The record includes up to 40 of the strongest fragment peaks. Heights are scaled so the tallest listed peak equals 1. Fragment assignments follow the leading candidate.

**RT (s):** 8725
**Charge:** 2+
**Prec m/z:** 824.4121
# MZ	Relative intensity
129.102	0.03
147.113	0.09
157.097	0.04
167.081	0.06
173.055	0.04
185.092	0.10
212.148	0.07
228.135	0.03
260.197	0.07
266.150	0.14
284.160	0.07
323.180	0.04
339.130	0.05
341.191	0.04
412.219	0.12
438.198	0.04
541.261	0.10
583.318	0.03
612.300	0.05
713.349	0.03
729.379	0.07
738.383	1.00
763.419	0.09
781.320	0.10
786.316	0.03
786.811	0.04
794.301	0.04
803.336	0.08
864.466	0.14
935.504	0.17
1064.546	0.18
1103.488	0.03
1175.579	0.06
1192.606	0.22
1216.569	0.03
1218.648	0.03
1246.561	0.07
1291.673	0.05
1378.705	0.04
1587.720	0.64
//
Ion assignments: 129.102 (y1-18), 147.113 (y1), 157.097 (internal PS-28), 167.081 (internal PS-18), 173.055 (b1), 185.092 (internal PS), 228.135 (internal VQ), 260.197 (y2), 266.150 (internal PSV-18), 284.160 (internal PSV), 339.130 (b3-18), 412.219 (internal PSVQ), 438.198 (b4-18), 541.261 (internal PSVQE), 612.300 (internal PSVQEA), 729.379 (y14-18^2), 738.383 (y14^2), 763.419 (y7), 864.466 (y8), 935.504 (y9), 1064.546 (y10), 1175.579 (y11-17), 1192.606 (y11), 1291.673 (y12), 1378.705 (y13)
Match: (carb)-EPSVQEATSTSDILK (confidence 0.90)
Chemical formula: C68H114N18O29 | Error: +5.9 ppm | Share of listed intensity explained: 70% | Bonds covered: 10 of 14 | Organism: Homo sapiens | Observed mass: 1646.810 Da

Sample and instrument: The analysed material came from Homo sapiens. Sample details: material: cells; strain: 143B.TK- and its rho0 derivative (mixed); method: SILAC labelling, Q Exactive; silac mix: rho0 cells versus parental 143B.TK- cells. Digested with trypsin. The spectra were recorded with HCD fragmentation.